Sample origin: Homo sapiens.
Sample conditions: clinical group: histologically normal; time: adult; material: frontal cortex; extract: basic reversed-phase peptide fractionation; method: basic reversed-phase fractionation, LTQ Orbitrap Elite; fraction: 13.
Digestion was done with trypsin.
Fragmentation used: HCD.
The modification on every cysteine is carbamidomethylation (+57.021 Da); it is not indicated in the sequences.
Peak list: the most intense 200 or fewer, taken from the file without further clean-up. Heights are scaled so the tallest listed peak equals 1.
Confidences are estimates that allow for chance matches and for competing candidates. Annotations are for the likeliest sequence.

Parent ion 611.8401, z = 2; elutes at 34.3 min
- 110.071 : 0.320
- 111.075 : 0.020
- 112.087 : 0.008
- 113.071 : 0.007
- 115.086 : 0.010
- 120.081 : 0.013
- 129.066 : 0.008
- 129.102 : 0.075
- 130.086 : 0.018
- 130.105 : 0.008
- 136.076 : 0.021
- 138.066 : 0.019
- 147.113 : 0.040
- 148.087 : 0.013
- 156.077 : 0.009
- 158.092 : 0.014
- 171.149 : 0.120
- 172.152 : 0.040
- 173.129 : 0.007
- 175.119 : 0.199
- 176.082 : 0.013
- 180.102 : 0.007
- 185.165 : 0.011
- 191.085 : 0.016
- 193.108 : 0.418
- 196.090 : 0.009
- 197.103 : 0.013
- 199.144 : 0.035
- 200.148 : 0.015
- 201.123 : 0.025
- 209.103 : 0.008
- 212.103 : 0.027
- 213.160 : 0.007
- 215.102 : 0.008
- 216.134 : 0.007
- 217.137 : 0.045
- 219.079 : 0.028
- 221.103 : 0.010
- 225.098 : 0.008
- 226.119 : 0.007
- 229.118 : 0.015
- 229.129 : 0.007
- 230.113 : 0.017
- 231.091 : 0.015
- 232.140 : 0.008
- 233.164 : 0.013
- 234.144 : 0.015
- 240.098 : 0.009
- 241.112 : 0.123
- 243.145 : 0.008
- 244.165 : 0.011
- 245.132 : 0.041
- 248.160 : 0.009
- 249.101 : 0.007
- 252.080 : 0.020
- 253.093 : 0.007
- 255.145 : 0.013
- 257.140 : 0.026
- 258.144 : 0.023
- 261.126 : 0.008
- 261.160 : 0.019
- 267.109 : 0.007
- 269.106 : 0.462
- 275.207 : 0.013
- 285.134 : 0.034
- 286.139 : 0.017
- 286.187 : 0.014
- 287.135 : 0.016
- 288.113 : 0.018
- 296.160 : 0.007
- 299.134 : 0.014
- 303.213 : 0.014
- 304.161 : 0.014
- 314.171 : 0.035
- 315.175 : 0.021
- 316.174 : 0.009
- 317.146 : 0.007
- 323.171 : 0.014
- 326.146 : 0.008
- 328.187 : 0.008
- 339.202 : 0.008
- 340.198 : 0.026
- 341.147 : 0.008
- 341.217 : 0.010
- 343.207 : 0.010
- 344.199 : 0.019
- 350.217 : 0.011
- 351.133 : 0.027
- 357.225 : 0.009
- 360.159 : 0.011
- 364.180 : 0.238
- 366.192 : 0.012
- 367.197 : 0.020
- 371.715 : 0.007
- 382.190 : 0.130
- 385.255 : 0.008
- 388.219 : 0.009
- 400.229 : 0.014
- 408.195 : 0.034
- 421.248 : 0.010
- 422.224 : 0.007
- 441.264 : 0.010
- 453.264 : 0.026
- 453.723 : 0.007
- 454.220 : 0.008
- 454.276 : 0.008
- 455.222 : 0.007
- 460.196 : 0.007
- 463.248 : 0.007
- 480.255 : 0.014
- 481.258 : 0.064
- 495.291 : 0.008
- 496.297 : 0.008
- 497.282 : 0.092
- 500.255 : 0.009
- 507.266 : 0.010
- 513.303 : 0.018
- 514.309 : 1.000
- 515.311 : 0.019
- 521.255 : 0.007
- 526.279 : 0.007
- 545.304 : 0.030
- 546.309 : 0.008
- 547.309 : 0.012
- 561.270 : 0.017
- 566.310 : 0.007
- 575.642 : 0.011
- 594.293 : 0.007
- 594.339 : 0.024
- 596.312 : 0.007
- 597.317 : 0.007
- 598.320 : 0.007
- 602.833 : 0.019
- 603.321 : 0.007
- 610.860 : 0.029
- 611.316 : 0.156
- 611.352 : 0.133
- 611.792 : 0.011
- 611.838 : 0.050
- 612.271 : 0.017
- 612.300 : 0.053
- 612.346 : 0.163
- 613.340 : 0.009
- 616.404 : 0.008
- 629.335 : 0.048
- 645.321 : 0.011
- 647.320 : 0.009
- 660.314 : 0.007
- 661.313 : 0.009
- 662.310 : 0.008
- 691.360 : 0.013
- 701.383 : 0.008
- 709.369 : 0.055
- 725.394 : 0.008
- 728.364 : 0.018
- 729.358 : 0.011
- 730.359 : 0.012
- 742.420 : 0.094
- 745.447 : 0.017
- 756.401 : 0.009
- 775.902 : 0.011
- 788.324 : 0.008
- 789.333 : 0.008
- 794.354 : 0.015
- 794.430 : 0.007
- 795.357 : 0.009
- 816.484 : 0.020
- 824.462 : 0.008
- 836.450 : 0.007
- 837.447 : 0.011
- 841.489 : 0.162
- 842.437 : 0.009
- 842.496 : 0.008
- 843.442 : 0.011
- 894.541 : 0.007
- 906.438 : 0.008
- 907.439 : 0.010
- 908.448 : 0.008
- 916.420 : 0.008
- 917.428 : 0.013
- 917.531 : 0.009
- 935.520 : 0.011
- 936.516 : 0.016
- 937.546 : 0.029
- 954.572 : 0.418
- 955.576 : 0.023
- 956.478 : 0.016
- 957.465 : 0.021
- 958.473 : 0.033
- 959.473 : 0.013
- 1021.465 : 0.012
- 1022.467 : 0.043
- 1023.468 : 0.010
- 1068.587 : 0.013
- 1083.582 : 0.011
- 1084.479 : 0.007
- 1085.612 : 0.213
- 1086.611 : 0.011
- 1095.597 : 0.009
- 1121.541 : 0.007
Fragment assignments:
y_1 +R: 175.119
y_2 +K: 303.213
y_4 +PN: 514.309
y_5 +D: 629.335
y_6 +L: 742.420
y_6^2+: 371.715
y_7 +V: 841.489
y_7^2+: 421.248
y_8 +L: 954.572
y_9 +M: 1085.612
b_2 +HM: 269.106
b_3 +L: 382.190
b_4 +V: 481.258
b_5 +L: 594.339
b_6 +D: 709.369
y_1-17: 158.092
y_2-17: 286.187
y_3-17: 400.229
y_4-18: 496.297
y_4-17: 497.282
y_6-17: 725.394
y_7-17: 824.462
y_8-17: 937.546
y_9-17: 1068.587
b_3-18: 364.180
b_4-18: 463.248
b_6-18: 691.360
a_2: 241.112
a_4: 453.264
parent-18^2+: 602.833
parent-17^2+: 603.321
parent^2+: 611.838
int(LV-28): 185.165
int(LD-28): 201.123
int(PN): 212.103
int(LV): 213.160
int(ML-28): 217.137
int(LD): 229.118
int(NK): 243.145
int(ML): 245.132
int(VLD): 328.187
int(PNK): 340.198
int(MLV): 344.199
int(DPNK): 455.222
H immonium: 110.071
R-17 immonium: 112.087
H immonium isotope: 111.075
y_4 isotope: 515.311
y_7 isotope: 842.496
y_8 isotope: 955.576
y_9 isotope: 1086.611
Possible sequences:
1. HMLVLDPNKR, probability 99%
Elemental formula: C53H91N17O14S | Calculated monoisotopic mass: 1221.6652 Da | Error: +0.4 ppm | Explained intensity: 59% | Bond coverage: 8 of 9 | From protein: Serine/threonine-protein kinase SIK3 (SIK3, Q9Y2K2) | Protein positions: 296-305 | Observed mass: 1221.666 Da | Residues the ladder does not order: P7-N8